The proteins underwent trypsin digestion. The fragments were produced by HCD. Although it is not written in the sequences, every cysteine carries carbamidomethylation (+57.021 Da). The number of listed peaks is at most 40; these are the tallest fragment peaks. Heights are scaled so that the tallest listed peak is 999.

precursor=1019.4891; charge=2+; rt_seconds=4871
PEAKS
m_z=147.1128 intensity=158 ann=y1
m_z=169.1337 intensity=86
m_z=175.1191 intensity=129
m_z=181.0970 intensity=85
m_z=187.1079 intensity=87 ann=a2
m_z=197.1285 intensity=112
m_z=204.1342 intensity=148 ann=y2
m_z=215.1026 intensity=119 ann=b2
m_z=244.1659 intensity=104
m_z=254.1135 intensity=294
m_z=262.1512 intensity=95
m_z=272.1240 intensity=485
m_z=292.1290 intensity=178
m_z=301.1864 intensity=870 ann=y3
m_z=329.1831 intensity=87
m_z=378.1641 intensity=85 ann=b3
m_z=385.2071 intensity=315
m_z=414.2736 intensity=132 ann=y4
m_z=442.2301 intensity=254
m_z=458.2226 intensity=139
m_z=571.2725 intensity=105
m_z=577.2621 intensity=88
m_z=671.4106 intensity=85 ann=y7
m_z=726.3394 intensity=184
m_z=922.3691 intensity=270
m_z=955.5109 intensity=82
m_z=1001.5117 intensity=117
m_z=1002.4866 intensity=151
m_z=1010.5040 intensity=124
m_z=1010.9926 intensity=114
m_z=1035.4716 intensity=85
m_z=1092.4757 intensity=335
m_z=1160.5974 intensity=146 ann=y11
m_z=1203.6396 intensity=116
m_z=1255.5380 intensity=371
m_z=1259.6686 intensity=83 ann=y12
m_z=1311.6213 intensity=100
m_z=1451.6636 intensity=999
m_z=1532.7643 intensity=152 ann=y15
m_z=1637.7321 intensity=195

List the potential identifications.
DVYQGSEVECTVGSLLPGK
Confidence: confident, 99%